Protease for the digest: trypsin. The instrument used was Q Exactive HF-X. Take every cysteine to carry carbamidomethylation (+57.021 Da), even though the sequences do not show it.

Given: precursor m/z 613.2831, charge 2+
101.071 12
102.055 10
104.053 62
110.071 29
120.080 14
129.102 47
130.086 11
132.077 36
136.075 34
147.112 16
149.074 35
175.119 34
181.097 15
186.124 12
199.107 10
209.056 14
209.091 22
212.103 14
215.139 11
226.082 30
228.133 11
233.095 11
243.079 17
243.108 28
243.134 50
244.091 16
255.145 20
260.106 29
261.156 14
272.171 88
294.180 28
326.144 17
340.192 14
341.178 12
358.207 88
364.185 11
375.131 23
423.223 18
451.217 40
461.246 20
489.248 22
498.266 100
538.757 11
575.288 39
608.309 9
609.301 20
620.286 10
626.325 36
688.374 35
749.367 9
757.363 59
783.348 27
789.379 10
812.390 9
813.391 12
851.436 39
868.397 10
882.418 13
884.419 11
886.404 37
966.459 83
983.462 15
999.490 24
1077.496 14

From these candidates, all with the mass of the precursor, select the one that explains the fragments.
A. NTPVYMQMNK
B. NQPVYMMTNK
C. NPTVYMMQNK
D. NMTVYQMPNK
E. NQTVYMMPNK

NQTVYMMPNK, listed as E. b and y ion matches: 3 for A, 5 for B, 4 for C, 4 for D and 9 for E.

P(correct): 0.90
Ions assigned: 358.207 [y3] | 104.053 [M immonium] | 129.102 [y1-H2O] | 136.075 [Y immonium] | 226.082 [b2-NH3] | 243.108 [b2] | 783.348 [y6] | 489.248 [y4] | 326.144 [b3-H2O] | 147.112 [y1] | 983.462 [y8] | 261.156 [y2] | 882.418 [y7] | 341.178 [y3-NH3] | 101.071 [Q immonium] | 130.086 [y1-NH3] | 364.185 [int TVY] | 620.286 [y5]